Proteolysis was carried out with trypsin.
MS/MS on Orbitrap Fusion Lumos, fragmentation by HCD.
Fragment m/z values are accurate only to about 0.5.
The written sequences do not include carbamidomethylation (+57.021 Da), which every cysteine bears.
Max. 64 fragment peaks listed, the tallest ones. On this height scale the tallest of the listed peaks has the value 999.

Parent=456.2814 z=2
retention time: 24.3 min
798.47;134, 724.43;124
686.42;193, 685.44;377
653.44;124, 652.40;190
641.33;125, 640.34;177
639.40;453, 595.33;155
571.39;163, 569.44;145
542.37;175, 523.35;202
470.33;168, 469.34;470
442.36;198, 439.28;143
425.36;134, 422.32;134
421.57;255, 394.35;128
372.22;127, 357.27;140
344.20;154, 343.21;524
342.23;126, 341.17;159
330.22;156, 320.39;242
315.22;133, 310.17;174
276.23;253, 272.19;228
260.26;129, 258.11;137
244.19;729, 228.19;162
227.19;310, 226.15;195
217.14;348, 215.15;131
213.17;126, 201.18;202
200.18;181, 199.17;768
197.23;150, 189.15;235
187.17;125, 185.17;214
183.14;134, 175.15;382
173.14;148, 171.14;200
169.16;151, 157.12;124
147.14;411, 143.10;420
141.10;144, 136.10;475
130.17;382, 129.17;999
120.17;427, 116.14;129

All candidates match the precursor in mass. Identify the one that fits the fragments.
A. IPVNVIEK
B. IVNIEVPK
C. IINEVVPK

It's C: IINEVVPK. How many b and y ions does each candidate match? 6 for A, 6 for B and 11 for C.

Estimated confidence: high
Peaks accounted for: y1-H2O 129.17 | y1 147.14 | a2 199.17 | y2-H2O 226.15 | b2 227.19 | y2 244.19 | b3 341.17 | y3 343.21 | y4 442.36 | b5 569.44 | y5 571.39 | y6 685.44 | y6 M+1 686.42 | y7 798.47